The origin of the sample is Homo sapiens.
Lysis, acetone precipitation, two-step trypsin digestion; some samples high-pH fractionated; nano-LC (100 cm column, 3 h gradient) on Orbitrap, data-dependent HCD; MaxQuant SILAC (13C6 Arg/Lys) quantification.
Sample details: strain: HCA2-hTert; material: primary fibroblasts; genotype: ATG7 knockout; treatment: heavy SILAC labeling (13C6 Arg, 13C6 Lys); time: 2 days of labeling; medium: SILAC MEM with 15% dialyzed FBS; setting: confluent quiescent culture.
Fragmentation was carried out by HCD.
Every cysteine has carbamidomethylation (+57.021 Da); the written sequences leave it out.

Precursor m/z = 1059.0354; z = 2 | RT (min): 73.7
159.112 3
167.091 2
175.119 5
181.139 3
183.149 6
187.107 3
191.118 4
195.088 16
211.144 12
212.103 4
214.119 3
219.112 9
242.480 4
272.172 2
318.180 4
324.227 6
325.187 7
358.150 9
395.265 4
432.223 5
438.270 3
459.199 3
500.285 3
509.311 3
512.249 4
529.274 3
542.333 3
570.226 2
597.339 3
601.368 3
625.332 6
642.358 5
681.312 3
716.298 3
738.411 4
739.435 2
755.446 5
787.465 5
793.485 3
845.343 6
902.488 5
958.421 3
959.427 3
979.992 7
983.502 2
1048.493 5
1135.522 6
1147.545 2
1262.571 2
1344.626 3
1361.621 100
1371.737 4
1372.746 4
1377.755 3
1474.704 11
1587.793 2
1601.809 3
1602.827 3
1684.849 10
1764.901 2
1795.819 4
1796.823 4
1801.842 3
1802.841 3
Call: AFVNPLIPESPEEEELFR with an M+1 precursor
How sure: highly likely, 90%
Next best: nothing close
Elemental formula: C97H146N22O31; Theoretical neutral mass: 2115.0524 Da; Explained intensity: 62%; From protein: Acyl-coenzyme A thioesterase 9, mitochondrial (ACOT9, Q9Y305); Residues: 214-231; Organism: Homo sapiens; Observed mass: 2116.056 Da (M+1 peak); Stretches of unproven order: A1-F2, P8-E9, P11-F17
Ions assigned: y1 (175.119) | internal PL-CO (183.149) | a2 (191.118) | internal PL (211.144) | internal NP (212.103) | internal VN (214.119) | b2 (219.112) | b3 (318.180) | internal PLI (324.227) | internal NPL (325.187) | b4 (432.223) | internal NPLI (438.270) | b5-NH3 (512.249) | b5 (529.274) | b6-NH3 (625.332) | b6 (642.358) | y11 2+ (681.312) | b7-NH3 (738.411) | b7 (755.446) | y8 (1048.493) | y9 (1135.522) | y11 (1361.621) | y12 (1474.704) | y13 (1587.793) | y14 (1684.849)